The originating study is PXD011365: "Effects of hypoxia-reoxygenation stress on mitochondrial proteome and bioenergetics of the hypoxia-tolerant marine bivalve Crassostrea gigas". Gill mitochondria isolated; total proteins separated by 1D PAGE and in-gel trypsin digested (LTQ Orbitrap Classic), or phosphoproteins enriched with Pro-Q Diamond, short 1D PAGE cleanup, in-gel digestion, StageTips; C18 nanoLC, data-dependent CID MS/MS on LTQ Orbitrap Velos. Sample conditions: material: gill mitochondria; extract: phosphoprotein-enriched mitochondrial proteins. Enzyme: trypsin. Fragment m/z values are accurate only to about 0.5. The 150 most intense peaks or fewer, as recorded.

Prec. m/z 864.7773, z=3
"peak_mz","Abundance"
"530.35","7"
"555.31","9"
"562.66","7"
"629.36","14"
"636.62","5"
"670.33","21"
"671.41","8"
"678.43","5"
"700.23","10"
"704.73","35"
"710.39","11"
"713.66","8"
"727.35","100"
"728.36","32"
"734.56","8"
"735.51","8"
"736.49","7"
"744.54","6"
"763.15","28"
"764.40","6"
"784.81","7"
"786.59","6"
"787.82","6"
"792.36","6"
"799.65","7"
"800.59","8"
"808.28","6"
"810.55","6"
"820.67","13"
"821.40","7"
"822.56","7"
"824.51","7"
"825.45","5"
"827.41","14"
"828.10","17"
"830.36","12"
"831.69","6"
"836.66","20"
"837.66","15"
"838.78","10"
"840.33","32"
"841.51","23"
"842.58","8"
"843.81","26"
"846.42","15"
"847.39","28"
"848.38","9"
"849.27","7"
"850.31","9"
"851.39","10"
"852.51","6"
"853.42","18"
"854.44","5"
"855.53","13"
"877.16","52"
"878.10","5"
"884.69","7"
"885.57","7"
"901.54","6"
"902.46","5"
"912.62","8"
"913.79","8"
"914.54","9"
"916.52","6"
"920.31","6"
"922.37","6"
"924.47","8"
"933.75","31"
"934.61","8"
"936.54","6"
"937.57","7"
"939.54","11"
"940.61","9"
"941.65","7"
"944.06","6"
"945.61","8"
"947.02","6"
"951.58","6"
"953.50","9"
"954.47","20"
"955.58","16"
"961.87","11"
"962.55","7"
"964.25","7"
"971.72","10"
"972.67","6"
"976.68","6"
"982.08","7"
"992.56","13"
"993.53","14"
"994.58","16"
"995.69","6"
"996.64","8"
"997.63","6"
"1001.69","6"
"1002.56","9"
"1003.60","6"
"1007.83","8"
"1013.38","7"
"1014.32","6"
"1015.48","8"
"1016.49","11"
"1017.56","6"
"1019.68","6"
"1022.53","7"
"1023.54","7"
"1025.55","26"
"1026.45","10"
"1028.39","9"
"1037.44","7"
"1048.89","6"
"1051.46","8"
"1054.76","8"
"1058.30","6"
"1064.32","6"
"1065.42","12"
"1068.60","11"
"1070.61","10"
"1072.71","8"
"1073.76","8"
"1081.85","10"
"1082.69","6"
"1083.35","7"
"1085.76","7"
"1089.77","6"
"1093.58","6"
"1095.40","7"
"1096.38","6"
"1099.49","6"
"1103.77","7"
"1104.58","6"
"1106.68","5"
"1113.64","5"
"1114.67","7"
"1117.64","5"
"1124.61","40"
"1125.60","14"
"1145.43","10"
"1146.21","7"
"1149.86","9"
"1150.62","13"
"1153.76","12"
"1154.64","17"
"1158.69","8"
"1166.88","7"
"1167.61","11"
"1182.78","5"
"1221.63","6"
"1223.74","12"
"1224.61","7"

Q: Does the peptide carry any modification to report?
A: Yes, it carries oxidation on M24.

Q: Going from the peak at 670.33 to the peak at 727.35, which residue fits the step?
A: The step is 57.02; glycine (G) has residue mass 57.02 and matches it.

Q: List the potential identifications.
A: AGGVQEDALLAVSTLVEVLGDNFM(+15.99)K
How sure: 99%
Other candidates: none close

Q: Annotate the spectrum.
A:
555.31 y4
670.33 y5 +D
727.35 y6 +G
840.33 y7 +L
939.54 y8 +V
1068.60 y9 +E
1167.61 y10 +V
1154.64 y21^2
954.47 b10
1025.55 b11 +A
1124.61 b12 +V
713.66 b15^2 +STL
763.15 b16^2 +V
877.16 b18^2 +EV
933.75 b19^2 +L
704.73 b15-18^2
629.36 a7
710.39 b8-18 or y6-17
1223.74 b24^2 or y23-18^2
671.41 y5 M+1
955.58 b10 M+1
1026.45 b11 M+1
1125.60 b12 M+1

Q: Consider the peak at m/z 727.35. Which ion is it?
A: The peak at m/z 727.35 is assigned to y6, which represents the last 6 residues (GDNFMK), charge 1+.